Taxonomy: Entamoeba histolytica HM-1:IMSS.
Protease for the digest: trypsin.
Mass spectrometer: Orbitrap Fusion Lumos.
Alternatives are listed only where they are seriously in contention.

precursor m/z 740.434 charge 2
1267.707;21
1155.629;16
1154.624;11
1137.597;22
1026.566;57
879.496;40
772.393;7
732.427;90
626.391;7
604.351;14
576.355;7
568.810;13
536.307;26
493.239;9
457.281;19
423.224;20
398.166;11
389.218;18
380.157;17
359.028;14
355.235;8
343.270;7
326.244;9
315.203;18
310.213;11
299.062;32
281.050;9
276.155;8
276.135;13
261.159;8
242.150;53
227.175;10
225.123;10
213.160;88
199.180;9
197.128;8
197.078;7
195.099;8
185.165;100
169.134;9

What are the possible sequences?
- VILQFFPVLFEK: 99%

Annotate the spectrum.
y2 at 276.155; y3 at 423.224; y4 at 536.307; y6 at 732.427; y7 at 879.496; y8 at 1026.566; y9 at 1154.624; y10 at 1267.707; b2 at 213.160; b3 at 326.244; y9-NH3 at 1137.597; y9-H2O 2+ at 568.810; a2 at 185.165; int. PV-CO at 169.134; int. PV at 197.128; int. IL-CO at 199.180; int. IL at 227.175; int. LQ at 242.150; int. LF at 261.159; int. QF at 276.135; int. PVL at 310.213; int. ILQ at 355.235; int. LQF at 389.218; int. FPVL at 457.281; y9 13C at 1155.629

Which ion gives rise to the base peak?
Peak m/z 185.165 -> a2: the first 2 residues (VI), charge 1+, minus CO.

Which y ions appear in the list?
y2, y3, y4, y6, y7, y8, y9 and y10.

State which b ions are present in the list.
b2 and b3.

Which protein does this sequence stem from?
Importin, putative (EHI_001760, C4M5I7), residues 317 to 328.